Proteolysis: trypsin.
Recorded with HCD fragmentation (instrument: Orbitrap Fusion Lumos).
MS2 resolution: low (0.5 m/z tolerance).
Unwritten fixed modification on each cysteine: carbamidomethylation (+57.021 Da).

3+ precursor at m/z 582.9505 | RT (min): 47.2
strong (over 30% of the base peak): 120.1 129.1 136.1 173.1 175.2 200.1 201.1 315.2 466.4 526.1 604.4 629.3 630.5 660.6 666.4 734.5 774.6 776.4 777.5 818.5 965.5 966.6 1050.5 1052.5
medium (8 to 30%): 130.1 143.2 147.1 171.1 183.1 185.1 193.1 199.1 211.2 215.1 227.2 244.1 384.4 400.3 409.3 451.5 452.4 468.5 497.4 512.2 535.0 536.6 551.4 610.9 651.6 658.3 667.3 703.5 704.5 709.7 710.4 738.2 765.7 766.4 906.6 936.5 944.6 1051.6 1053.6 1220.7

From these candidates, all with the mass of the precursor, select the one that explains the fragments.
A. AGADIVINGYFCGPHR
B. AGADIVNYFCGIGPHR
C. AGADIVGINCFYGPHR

C (AGADIVGINCFYGPHR). b and y ions with a match: 13 for A, 10 for B and 16 for C.

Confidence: firm
Ions assigned: imm(F) = 120.1, b2+ = 129.1, imm(Y) = 136.1, y1+ = 175.2, b3+ = 200.1, b4+ = 315.2, a5+ = 400.3, y3+ = 409.3, y4+ = 466.4, y8++ = 526.1, y10++ = 610.9, y5+ = 629.3, y11++ = 660.6, y13-H2O++ = 765.7, y13++ = 774.6, y6+ = 776.4, y7+ = 936.5, y8+ = 1050.5, y8+ isotope = 1051.6, y10+ = 1220.7